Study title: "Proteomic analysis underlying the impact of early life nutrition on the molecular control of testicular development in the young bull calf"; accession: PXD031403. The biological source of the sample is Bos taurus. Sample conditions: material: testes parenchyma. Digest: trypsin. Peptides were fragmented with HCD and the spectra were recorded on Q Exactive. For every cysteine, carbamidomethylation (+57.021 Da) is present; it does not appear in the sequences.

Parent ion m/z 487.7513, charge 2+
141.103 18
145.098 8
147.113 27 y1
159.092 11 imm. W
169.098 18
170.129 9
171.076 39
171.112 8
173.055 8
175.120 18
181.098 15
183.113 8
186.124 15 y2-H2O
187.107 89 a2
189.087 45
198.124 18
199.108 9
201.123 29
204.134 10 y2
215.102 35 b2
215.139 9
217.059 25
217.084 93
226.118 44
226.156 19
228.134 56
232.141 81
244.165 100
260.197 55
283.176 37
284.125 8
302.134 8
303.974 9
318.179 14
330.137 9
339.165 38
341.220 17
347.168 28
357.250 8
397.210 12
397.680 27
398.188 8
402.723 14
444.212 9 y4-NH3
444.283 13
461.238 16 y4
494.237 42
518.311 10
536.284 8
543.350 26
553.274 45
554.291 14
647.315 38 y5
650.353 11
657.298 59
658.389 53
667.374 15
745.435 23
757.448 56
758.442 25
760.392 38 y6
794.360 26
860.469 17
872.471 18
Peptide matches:
1. DVLWQEGK (prob. 99%)
Mass error: +1.2 ppm; Source protein: sphinganine-1-phosphate aldolase (SGPL1, A0A3Q1LM94); Location: 167-174; Precursor neutral mass: 973.488 Da; Order not fixed by the main ion series: D1-V2, Q5-E6
Likely also present: TDVDVSLPK [z=2] - b2 = 217.084; y2 = 244.165; y3 = 357.250; y4 = 444.283; y5 = 543.350; y7 = 757.448; y8 = 872.471